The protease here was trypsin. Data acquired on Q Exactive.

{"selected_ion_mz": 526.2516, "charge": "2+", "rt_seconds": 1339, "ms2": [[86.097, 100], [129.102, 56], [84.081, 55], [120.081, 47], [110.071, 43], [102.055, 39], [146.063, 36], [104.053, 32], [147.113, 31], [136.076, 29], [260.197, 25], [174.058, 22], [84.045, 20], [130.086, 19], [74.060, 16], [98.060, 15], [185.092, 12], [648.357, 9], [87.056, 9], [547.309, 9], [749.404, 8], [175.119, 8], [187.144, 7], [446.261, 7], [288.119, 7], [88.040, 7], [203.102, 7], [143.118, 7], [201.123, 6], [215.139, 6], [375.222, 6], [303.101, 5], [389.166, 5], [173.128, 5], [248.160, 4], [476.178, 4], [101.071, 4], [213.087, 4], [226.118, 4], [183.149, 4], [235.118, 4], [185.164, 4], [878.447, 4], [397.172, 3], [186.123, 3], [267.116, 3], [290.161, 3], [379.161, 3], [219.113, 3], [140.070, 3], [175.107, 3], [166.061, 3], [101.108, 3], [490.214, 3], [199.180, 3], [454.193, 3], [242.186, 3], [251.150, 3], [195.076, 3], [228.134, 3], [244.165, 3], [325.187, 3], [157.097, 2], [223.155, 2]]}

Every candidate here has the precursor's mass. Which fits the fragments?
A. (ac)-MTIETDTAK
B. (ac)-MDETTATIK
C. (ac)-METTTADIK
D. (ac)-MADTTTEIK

(C)
Matched b and y fragment ions: 3 for A, 4 for B, 10 for C and 4 for D.

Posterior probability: 99%
Fragment annotation: T immonium (74.060), E-H2O immonium (84.045), K-NH3 immonium (84.081), L/I immonium (86.097), D immonium (88.040), K immonium (101.108), E immonium (102.055), M immonium (104.053), y1-H2O (129.102), y1-NH3 (130.086), a1 (146.063), y1 (147.113), b1 (174.058), y2-H2O (242.186), y2 (260.197), int. TAD (288.119), b2 (303.101), y3 (375.222), int. TTAD (389.166), y4 (446.261), y5 (547.309), y6 (648.357), y7 (749.404), y8 (878.447)